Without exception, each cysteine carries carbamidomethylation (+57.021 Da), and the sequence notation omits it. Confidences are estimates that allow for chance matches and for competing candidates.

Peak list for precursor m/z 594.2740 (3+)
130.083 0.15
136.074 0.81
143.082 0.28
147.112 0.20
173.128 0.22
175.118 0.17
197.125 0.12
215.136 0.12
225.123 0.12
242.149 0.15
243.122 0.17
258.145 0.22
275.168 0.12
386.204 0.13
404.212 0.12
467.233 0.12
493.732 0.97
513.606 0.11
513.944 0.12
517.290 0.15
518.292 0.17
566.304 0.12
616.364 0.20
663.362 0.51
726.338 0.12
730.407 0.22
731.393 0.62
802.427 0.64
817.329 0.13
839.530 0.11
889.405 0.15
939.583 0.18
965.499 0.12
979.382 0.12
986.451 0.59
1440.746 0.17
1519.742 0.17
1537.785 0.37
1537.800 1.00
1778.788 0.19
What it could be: {"EINQGCNYADVIEQK": "very strong"}
Molecular formula: C74H117N21O28S; Precursor mass error: -5.4 ppm; Explained intensity: 36%; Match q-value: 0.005; Species: Ornithodoros moubata; Measured neutral mass: 1779.800 Da; Residues the ladder does not order: E1-N7
Marked peaks:
147.112 y1
275.168 y2
404.212 y3
517.290 y4
616.364 y5
731.393 y6
802.427 y7
965.499 y8
979.382 b8
258.145 y2-NH3
386.204 y3-H2O
225.123 b2-H2O
467.233 b4-H2O
215.136 a2
136.074 Imm-Y

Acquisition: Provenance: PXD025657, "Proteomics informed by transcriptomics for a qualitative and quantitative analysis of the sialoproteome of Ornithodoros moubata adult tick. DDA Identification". The analysed material came from Ornithodoros moubata. Experimental condition: material: saliva; time: adult. Digestion of the proteins employed trypsin. Measurements were performed with TripleTOF 6600 as the instrument.